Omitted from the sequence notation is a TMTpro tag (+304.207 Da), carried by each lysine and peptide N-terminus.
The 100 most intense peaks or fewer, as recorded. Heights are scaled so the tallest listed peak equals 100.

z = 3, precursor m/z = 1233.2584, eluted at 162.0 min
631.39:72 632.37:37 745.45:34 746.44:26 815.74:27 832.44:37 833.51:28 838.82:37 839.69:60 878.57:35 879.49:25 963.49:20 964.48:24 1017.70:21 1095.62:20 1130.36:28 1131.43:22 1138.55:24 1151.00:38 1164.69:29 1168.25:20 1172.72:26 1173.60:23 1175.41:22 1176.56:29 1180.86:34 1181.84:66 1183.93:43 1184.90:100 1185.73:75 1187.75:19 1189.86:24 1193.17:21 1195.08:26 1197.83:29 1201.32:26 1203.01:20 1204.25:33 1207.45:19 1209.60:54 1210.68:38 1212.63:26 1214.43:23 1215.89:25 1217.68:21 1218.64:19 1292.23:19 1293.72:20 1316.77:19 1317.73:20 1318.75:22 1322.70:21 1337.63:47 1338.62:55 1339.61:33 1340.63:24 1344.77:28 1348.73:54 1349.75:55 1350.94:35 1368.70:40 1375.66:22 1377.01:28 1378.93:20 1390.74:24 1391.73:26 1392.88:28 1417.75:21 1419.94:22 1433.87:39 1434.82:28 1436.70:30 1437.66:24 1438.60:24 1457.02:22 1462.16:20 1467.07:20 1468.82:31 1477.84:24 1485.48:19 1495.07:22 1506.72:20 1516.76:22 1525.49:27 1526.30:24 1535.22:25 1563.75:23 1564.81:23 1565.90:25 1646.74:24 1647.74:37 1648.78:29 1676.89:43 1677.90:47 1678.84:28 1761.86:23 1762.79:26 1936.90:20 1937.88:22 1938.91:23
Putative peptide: QLMSNPEMLSQIMENPLVQDMMSNPDLMR picked at isotope +1
Certainty: 55%
Could also be: QLMSNPEMLSQIMENPLVQ(deam)DMMSNPDLMR, probability 10%; QLMSNPEMLSQIMEN(deam)PLVQDMMSNPDLMR, probability 10%
Observed mass: 3696.753 Da (M+1 peak)
Identified fragments (best match): 631.39 = y5, 1349.75 = b9 isotope, 1209.60 = y10, 1348.73 = b9, 1337.63 = y11, 1677.90 = b12 isotope, 1676.89 = b12, 1210.68 = y10 isotope, 832.44 = y7, 632.37 = y5 isotope, 878.57 = b5, 745.45 = y6, 1180.86 = b18^2+, 1436.70 = y12, 879.49 = b5 isotope, 1437.66 = y12 isotope, 1646.74 = y14, 1761.86 = b28^2+, 1564.81 = b11 isotope, 1563.75 = b11, 1175.41 = y20^2+, 1417.75 = b10-H2O, 1217.68 = b8-H2O, 963.49 = y8

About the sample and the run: The sample comes from Homo sapiens. Sample conditions: strain: HEK293T; material: cultured cells; extract: AHA-labelled newly synthesized proteins, streptavidin enrichment. Enzyme: trypsin. Fragment spectra were generated by CID and measured on Orbitrap Fusion Lumos. Fragment masses are of low resolution, good to about 0.5 m/z.